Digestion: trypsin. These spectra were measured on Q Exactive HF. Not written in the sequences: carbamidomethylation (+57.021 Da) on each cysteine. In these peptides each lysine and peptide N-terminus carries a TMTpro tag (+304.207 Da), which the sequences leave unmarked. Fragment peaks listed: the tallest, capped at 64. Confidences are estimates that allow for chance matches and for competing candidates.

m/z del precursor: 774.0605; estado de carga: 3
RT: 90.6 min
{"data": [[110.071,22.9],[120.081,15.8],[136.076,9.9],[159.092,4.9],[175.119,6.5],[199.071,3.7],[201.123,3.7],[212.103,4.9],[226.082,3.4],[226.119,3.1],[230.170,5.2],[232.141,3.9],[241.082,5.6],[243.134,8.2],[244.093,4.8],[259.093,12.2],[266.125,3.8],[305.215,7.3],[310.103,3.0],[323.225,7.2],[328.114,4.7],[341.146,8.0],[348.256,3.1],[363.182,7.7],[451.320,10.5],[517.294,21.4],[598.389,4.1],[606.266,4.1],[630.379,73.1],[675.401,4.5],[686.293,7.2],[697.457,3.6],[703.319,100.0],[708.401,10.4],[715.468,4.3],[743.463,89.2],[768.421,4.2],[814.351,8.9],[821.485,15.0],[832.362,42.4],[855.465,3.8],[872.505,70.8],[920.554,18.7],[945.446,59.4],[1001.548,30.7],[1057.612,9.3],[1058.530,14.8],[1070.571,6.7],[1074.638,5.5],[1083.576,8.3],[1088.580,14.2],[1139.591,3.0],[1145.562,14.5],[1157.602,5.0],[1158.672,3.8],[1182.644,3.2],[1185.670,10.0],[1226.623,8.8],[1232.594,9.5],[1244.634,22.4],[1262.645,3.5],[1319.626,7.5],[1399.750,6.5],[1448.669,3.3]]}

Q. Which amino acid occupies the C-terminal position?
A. R = arginine.

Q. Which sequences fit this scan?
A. PDLLEESSSLLEPNEMGR
How sure: very high, 99%

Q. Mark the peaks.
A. 175.119 y1, 232.141 y2, 363.182 y3, 606.266 y5, 703.319 y6, 832.362 y7, 945.446 y8, 1058.530 y9, 1145.562 y10, 1232.594 y11, 1319.626 y12, 1448.669 y13, 517.294 b2, 630.379 b3, 743.463 b4, 872.505 b5, 1001.548 b6, 1088.580 b7, 1262.645 b9, 686.293 y6-NH3, 814.351 y7-H2O, 1070.571 b7-H2O, 1157.602 b8-H2O, 1244.634 b9-H2O, 715.468 a4, 201.123 internal SL, 212.103 internal PN, 226.082 internal NE-H2O, 241.082 internal EE-H2O, 243.134 internal LE, 244.093 internal NE, 259.093 internal EE, 341.146 internal EPN, 305.215 tag ion

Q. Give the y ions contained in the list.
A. y1, y2, y3, y5, y6, y7, y8, y9, y10, y11, y12 and y13.

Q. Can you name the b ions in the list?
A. b2, b3, b4, b5, b6, b7 and b9.

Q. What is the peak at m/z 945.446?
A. You are looking at y8 at m/z 945.446, which corresponds to the last 8 residues (LEPNEMGR), charge 1+.

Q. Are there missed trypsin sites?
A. No.